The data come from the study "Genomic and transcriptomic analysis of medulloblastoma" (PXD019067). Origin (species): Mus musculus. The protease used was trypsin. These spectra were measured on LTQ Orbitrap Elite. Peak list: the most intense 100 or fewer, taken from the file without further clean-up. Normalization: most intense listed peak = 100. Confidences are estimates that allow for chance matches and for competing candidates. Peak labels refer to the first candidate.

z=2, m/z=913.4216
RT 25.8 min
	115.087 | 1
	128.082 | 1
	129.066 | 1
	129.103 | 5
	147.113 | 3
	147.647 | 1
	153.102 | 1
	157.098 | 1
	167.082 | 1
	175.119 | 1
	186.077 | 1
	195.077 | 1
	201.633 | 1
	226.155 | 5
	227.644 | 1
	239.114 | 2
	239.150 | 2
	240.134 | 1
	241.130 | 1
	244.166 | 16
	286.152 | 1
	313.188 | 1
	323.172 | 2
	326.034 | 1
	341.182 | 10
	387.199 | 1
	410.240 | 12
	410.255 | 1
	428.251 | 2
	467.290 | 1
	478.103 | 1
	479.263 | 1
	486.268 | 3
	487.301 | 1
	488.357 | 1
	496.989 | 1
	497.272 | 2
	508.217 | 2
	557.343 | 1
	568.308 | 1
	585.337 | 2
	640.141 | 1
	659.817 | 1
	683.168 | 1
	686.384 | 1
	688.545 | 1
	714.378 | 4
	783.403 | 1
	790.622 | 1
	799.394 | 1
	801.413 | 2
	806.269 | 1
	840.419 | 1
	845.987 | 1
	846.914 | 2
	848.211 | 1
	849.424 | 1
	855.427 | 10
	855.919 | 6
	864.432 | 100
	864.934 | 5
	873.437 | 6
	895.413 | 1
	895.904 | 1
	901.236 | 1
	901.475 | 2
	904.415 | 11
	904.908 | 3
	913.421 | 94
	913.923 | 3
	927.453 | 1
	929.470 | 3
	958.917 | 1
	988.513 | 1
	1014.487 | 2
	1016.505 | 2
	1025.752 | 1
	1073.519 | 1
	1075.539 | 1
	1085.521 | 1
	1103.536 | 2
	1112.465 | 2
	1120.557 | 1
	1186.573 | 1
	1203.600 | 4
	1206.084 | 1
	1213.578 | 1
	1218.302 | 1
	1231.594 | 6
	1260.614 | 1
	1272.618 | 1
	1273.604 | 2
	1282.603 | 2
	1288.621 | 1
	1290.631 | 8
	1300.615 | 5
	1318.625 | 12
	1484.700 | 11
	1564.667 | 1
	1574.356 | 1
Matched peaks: 129.103 is y(1)-H2O; 147.113 is y(1); 226.155 is y(2)-H2O; 244.166 is y(2); 286.152 is b(2); 313.188 is y(3)-H3PO4; 387.199 is b(3); 410.240 is y(4)-H3PO4; 486.268 is b(4); 497.272 is y(5)-H3PO4; 508.217 is y(4); 557.343 is a(5); 568.308 is b(5)-NH3; 585.337 is b(5); 659.817 is b(12)^2+; 686.384 is a(6); 714.378 is b(6); 783.403 is b(7)-H2O; 799.394 is y(8)-H3PO4; 801.413 is b(7); 864.432 is precursor-H3PO4^2+; 864.934 is precursor-H3PO4^2+ isotope; 901.475 is a(8); 904.415 is precursor-H2O^2+; 913.421 is precursor^2+; 913.923 is precursor^2+ isotope; 927.453 is y(9)-H3PO4; 929.470 is b(8); 988.513 is a(9); 1014.487 is y(10)-H3PO4; 1016.505 is b(9); 1075.539 is a(10); 1085.521 is b(10)-H2O; 1103.536 is b(10); 1112.465 is y(10); 1203.600 is a(11); 1213.578 is b(11)-H2O; 1231.594 is b(11); 1290.631 is a(12); 1300.615 is b(12)-H2O; 1318.625 is b(12); 1484.700 is b(14)-H3PO4; 1564.667 is b(14)-H2O
Putative IDs:
* RETVVESQSSQSPS(ph)PK, confident, 99%
Elemental formula: C71H121N22O32P
Calculated mass: 1824.8255 Da
Precursor mass error: +1.7 ppm
Intensity explained: 78%
Backbone bonds with an ion: 13 of 15
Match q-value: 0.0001
Organism: Mus musculus
Measured neutral mass: 1824.829 Da
Order not fixed by the main ion series: R1-E2, P13-S14